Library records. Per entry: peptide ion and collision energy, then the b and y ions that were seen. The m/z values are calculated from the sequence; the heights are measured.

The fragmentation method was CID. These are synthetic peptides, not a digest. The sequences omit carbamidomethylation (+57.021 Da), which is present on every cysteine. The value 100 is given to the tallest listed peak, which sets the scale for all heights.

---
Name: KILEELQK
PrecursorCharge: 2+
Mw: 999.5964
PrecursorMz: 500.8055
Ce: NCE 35
mz: [147.113,242.186,275.171,355.270,388.255,436.758,484.313,517.298,613.356,646.341,726.440,759.425,854.498,872.509]
ab: [2,9,3,5,11,2,7,13,9,21,9,100,15,67]
ann: ["y1","b2","y2","b3","y3","y7^2","b4","y4","b5","y5","b6","y6","b7","y7"]

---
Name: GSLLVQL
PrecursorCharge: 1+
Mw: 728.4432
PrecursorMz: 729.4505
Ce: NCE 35
mz: [258.145,260.160,359.229,371.229,470.297,472.313,598.356]
ab: [23,7,7,15,100,9,91]
ann: ["b3","y2","y3","b4","b5","y4","b6"]

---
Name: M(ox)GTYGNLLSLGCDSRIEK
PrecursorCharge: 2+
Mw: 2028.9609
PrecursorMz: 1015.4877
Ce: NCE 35
mz: [389.239,469.175,526.197,545.341,582.788,632.373,639.330,640.240,747.400,753.324,781.404,821.372,862.935,866.408,877.914,907.430,913.459,941.970,942.435,953.440,964.452,1066.524,1077.536,1123.545,1164.568,1277.652,1283.576,1390.736,1398.603,1485.635,1504.779,1561.800,1641.736,1724.864,1754.820,1883.863]
ab: [5,3,3,5,2,68,5,6,12,14,18,11,18,15,12,20,29,15,36,20,86,6,36,5,100,50,3,17,27,3,6,20,5,6,8,6]
ann: ["y3","b4","b5","y4","y10^2","y5","y11^2","b6","y6","b7","y14^2","b15^2","y15^2","b8","b16^2","y7","y16^2","y17^2","b17^2","b9","y8","b10","y9","b11","y10","y11","b12","y12","b13","b14","y13","y14","b15","y15","b16","b17"]

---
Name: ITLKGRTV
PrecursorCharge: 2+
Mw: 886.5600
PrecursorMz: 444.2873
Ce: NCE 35
mz: [215.139,216.632,219.134,280.679,328.223,335.224,337.221,375.235,385.748,387.745,432.257,456.318,560.352,669.441,673.436,774.483]
ab: [17,2,2,13,3,5,63,3,14,100,93,2,66,2,64,7]
ann: ["b2","y4^2","y2","y5^2","b3","b6^2","y6^2","y3","b7^2","y7^2","y4","b4","y5","b6","y6","y7"]

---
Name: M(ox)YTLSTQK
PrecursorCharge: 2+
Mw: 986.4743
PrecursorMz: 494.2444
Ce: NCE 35
mz: [275.171,311.106,376.219,412.154,463.251,525.238,576.335,612.270,677.383,840.446,841.376]
ab: [5,50,15,20,100,5,35,2,80,8,5]
ann: ["y2","b2","y3","b3","y4","b4","y5","b5","y6","y7","b7"]

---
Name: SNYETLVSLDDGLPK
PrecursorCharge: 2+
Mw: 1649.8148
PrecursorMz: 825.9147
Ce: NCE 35
mz: [244.166,357.250,414.271,529.298,595.236,644.325,708.320,725.377,757.409,782.399,807.388,844.441,894.420,943.509,1007.504,1056.594,1122.531,1157.641,1237.558,1286.684,1294.580,1407.664]
ab: [8,3,6,6,6,25,17,14,19,11,75,100,8,39,8,14,3,14,6,6,8,44]
ann: ["y2","y3","y4","y5","b5","y6","b6","y13^2","y7","y14^2","b7","y8","b8","y9","b9","y10","b10","y11","b11","y12","b12","b13"]

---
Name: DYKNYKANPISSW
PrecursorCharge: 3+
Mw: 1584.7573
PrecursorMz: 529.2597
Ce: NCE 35
mz: [205.097,292.129,379.161,407.193,442.219,499.241,589.298,590.293,604.309,647.825,684.299,691.341]
ab: [27,19,14,3,2,19,8,5,46,36,8,100]
ann: ["y1","y2","y3","b3","b7^2","b8^2","y5","y10^2","b10^2","b11^2","b5","b12^2"]

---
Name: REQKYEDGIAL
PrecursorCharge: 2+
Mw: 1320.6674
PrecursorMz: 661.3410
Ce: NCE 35
mz: [203.139,286.151,316.223,353.188,373.245,414.210,417.709,454.740,475.222,488.271,503.733,542.305,560.275,583.290,595.794,617.314,705.368,780.377,834.410,908.472,949.437,1006.459,1036.531,1119.543]
ab: [7,20,3,5,3,26,16,3,43,3,7,39,69,3,100,16,16,2,28,3,48,8,3,11]
ann: ["y2","b2","y3","b5^2","y4","b3","b6^2","y8^2","b7^2","y5","b8^2","b4","b9^2","y10^2","b10^2","y6","b5","y7","b6","y8","b7","b8","y9","b9"]

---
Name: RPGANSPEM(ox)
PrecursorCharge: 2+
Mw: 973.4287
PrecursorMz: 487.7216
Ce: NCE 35
mz: [166.053,254.161,292.151,295.096,340.677,382.220,392.149,405.199,479.181,496.263,583.295,593.224,680.347,721.282,809.390]
ab: [43,23,2,3,3,11,79,6,100,19,89,7,2,12,93]
ann: ["y1","b2","b6^2","y2","b7^2","b4","y3","b8^2","y4","b5","b6","y5","b7","y7","b8"]